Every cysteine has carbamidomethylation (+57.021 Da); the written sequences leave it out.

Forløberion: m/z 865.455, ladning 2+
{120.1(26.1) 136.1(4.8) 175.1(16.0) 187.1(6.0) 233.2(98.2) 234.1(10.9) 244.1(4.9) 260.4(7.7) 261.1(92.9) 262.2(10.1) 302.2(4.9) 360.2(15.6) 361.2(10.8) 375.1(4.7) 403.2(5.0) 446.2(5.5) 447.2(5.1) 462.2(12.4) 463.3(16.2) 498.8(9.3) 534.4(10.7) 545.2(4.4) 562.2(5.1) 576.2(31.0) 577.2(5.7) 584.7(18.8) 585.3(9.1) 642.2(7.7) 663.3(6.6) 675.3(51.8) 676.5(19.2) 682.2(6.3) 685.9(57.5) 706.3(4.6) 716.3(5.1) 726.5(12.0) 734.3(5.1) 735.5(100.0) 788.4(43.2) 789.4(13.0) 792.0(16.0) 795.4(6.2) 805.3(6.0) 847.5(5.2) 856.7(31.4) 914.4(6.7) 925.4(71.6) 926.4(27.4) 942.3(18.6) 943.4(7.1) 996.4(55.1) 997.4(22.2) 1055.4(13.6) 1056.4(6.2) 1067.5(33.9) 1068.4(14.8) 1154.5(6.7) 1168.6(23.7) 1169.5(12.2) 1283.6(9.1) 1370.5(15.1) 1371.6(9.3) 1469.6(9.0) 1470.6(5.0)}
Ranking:
1. FIVSDTAAHIVNTWR - 99%
Mods: none | Matched intensity: 91% | Backbone bonds with an ion: 14 of 14 | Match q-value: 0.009 | Protein match: Protein asunder (Asun, Q9VEX5) | Location: 87-101 | Taxon: Drosophila melanogaster | Measured neutral mass: 1728.895 Da | Order not shown by the fragments: none
Peaks accounted for: y1 (175.1), a2 (233.2), b2-NH3 (244.1), b2 (261.1), b3 (360.2), y2 (361.2), b4 (447.2), y3 (462.2), y7(2+) (463.3), y8(2+) (498.8), y9(2+) (534.4), b5-NH3 (545.2), b5 (562.2), y4 (576.2), y4 iso1 (577.2), y10(2+) (584.7), y11(2+) (642.2), b6 (663.3), y5 (675.3), y5 iso1 (676.5), y12(2+) (685.9), a7 (706.3), b7-H2O (716.3), y13-H2O(2+) (726.5), b7 (734.3), y13(2+) (735.5), y6 (788.4), y6 iso1 (789.4), y14(2+) (792.0), b8 (805.3), precursor-H2O(2+) (856.7), a9 (914.4), y7 (925.4), y7 iso1 (926.4), b9 (942.3), b9 iso1 (943.4), y8 (996.4), y8 iso1 (997.4), b10 (1055.4), b10 iso1 (1056.4), y9 (1067.5), y9 iso1 (1068.4), b11 (1154.5), y10 (1168.6), y10 iso1 (1169.5), y11 (1283.6), y12 (1370.5), y12 iso1 (1371.6), y13 (1469.6), y13 iso1 (1470.6)

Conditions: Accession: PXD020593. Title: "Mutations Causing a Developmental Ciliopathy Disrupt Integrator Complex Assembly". Species in the dataset: Drosophila melanogaster and Homo sapiens. The sample: strain: S2. Digest: trypsin. The instrument was Orbitrap Fusion. Low-resolution MS/MS; allow 0.5 m/z on fragment masses.